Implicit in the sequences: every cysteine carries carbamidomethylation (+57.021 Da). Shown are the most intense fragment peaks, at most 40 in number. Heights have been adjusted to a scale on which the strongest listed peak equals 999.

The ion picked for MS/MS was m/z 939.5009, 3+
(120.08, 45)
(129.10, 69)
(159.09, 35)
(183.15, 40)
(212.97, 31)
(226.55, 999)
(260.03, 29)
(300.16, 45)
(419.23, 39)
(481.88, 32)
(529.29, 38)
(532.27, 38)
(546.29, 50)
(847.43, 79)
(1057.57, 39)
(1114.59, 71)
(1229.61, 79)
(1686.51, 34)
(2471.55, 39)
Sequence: LADFVVYKPNVDLLDGPISNTQEIR (confidence 90%)
Modifications: none
Chemical formula: C127H202N32O40
Error: +1.9 ppm
Matched intensity: 24%
Cleavages seen: 6 of 24
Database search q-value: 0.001
Protein match: Amidohydrolase-related domain-containing protein (FOMPIDRAFT_124868, S8FYT3)
Observed mass: 2815.481 Da
Order not shown by the fragments: L1-D3, F4-V5, V6-L14, P17-I18, S19-R25
Assignments:
847.43 → y7
1057.57 → y9
529.29 → y9^2+
1114.59 → y10
1229.61 → y11
300.16 → b3
546.29 → b5
120.08 → imm F

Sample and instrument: Sample organism: Fomitopsis pinicola. The proteins had been digested by trypsin. Instrument | Orbitrap Exploris 480.